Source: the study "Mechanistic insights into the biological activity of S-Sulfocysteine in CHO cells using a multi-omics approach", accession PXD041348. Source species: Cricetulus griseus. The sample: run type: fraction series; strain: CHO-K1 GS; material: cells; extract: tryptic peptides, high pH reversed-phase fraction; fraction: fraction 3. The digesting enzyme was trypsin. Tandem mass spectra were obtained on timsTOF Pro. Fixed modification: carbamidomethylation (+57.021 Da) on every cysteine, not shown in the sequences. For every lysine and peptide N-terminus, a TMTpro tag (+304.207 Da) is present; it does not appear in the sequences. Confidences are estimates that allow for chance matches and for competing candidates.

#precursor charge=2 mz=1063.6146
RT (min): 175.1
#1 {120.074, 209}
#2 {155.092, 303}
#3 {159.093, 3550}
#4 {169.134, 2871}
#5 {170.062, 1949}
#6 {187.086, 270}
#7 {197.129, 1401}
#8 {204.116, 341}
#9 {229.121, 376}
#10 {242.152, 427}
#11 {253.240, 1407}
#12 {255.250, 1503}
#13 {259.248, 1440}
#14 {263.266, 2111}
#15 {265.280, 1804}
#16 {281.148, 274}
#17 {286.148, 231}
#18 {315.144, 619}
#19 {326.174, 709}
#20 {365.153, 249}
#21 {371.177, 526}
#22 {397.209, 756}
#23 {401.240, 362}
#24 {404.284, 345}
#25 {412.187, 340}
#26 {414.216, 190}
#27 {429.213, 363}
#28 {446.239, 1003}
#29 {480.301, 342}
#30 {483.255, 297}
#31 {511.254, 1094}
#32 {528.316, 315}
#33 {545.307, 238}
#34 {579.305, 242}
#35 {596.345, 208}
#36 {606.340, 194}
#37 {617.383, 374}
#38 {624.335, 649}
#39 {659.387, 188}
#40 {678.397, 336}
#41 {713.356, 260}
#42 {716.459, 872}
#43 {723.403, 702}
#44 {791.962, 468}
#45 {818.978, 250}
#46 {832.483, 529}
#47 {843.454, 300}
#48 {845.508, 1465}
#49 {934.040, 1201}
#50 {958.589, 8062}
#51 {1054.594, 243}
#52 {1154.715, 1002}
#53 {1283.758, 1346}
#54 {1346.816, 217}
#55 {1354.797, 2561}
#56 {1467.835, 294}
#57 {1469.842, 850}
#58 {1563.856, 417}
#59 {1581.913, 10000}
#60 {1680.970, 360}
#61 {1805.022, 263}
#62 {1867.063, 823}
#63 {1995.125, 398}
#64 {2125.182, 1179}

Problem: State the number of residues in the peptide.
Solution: 16 residues long.

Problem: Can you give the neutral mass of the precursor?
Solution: 2125.215 Da, found by subtracting 1.00728 from the m/z and multiplying the difference by 2.

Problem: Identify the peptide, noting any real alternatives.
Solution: VVNVELPVEANLVWQL
Conf.: confident
Other possibilities: n/a

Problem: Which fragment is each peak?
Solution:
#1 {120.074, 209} unknown
#2 {155.092, 303} unknown
#3 {159.093, 3550} W immonium
#4 {169.134, 2871} int(PV-CO)
#5 {170.062, 1949} unknown
#6 {187.086, 270} unknown
#7 {197.129, 1401} int(PV)
#8 {204.116, 341} unknown
#9 {229.121, 376} unknown
#10 {242.152, 427} y2-H2O
#11 {253.240, 1407} unknown
#12 {255.250, 1503} unknown
#13 {259.248, 1440} unknown
#14 {263.266, 2111} unknown
#15 {265.280, 1804} unknown
#16 {281.148, 274} unknown
#17 {286.148, 231} unknown
#18 {315.144, 619} int(WQ)
#19 {326.174, 709} unknown
#20 {365.153, 249} unknown
#21 {371.177, 526} unknown
#22 {397.209, 756} int(PVEA)
#23 {401.240, 362} unknown
#24 {404.284, 345} b1
#25 {412.187, 340} unknown
#26 {414.216, 190} int(VWQ)
#27 {429.213, 363} y3-NH3
#28 {446.239, 1003} y3
#29 {480.301, 342} unknown
#30 {483.255, 297} unknown
#31 {511.254, 1094} int(PVEAN)
#32 {528.316, 315} unknown
#33 {545.307, 238} y4
#34 {579.305, 242} unknown
#35 {596.345, 208} unknown
#36 {606.340, 194} unknown
#37 {617.383, 374} b3
#38 {624.335, 649} int(PVEANL)
#39 {659.387, 188} unknown
#40 {678.397, 336} unknown
#41 {713.356, 260} unknown
#42 {716.459, 872} b4
#43 {723.403, 702} unknown
#44 {791.962, 468} unknown
#45 {818.978, 250} unknown
#46 {832.483, 529} unknown
#47 {843.454, 300} unknown
#48 {845.508, 1465} b5
#49 {934.040, 1201} unknown
#50 {958.589, 8062} b6
#51 {1054.594, 243} precursor-H2O²⁺
#52 {1154.715, 1002} b8
#53 {1283.758, 1346} b9
#54 {1346.816, 217} unknown
#55 {1354.797, 2561} b10
#56 {1467.835, 294} unknown
#57 {1469.842, 850} unknown
#58 {1563.856, 417} unknown
#59 {1581.913, 10000} b12
#60 {1680.970, 360} b13
#61 {1805.022, 263} unknown
#62 {1867.063, 823} b14
#63 {1995.125, 398} b15
#64 {2125.182, 1179} unknown

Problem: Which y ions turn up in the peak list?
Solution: y3 and y4.

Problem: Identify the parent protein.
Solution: Heat shock protein 105 kDa (HSPH1, Q60446), residues 592 to 607 (other genes whose proteins hold it: 1).